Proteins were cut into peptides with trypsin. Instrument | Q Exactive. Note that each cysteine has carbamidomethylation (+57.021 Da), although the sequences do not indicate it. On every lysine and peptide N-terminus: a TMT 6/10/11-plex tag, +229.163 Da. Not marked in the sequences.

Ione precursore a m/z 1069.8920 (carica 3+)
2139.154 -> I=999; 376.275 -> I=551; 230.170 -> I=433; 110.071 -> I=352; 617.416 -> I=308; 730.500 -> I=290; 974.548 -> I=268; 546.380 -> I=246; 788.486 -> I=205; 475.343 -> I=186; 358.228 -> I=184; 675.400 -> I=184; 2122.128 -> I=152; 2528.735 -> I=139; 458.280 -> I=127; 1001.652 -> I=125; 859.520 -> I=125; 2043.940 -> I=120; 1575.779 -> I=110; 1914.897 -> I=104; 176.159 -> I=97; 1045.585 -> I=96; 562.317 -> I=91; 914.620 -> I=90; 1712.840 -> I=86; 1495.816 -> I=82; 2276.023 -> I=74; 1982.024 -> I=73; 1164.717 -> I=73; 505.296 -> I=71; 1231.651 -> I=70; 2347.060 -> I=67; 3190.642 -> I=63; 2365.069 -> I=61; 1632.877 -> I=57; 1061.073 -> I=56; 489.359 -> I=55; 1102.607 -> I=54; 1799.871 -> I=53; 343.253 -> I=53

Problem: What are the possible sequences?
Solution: QFGILADAGESAGEHSDEYSAILAAVK [0.99]

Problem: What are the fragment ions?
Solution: 110.071 = immonium H, 230.170 = intact tag, 358.228 = b1, 376.275 = y1, 475.343 = y2, 505.296 = b2, 546.380 = y3, 562.317 = b3, 617.416 = y4, 675.400 = b4, 730.500 = y5, 788.486 = b5, 859.520 = b6, 914.620 = y7, 974.548 = b7, 1001.652 = y8, 1045.585 = b8, 1102.607 = b9, 1164.717 = y9, 1231.651 = b10, 1495.816 = y12, 1575.779 = b14, 1632.877 = y13, 1712.840 = b15, 1799.871 = b16, 1914.897 = b17, 2043.940 = b18, 2276.023 = b20-H2O, 2347.060 = b21-H2O, 2365.069 = b21

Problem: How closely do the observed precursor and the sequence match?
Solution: The theoretical value, m/z 1069.8906, yields a relative error of +1.3 ppm.